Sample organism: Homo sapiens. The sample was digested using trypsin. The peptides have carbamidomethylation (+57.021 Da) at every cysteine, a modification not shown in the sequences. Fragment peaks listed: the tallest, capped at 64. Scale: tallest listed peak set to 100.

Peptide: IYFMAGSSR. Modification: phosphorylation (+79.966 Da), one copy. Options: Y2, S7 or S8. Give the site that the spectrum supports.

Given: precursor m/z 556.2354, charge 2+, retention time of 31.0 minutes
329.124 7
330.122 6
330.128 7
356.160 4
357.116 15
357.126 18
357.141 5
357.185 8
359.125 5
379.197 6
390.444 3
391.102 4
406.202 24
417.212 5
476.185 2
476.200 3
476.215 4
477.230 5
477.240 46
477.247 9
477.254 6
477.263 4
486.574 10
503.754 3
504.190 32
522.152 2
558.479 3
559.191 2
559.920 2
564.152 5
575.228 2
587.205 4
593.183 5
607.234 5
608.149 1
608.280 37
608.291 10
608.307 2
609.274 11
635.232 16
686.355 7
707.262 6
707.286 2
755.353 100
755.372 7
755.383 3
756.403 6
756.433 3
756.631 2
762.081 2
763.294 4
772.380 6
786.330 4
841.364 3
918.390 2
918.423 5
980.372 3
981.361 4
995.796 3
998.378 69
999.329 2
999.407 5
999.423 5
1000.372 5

The modified residue is Y2: IY(ph)FMAGSSR. Checked against y5 at 477.240, y6 at 608.280 and y7 at 755.353: Y2 fits, no fit for S7. With the modification on Y2 there is a fit to y5 at 477.240, y6 at 608.280 and y7 at 755.353; with it on S8 there is not.

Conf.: 0.99
Labelled peaks:
  329.12 a2
  357.13 b2
  406.20 y4
  476.20 a3
  477.24 y5
  504.19 b3
  593.18 internal Y(ph)FMA
  607.23 a4
  608.28 y6
  635.23 b4
  755.35 y7
  763.29 b6
  980.37 y8-H2O
  981.36 y8-NH3
  998.38 y8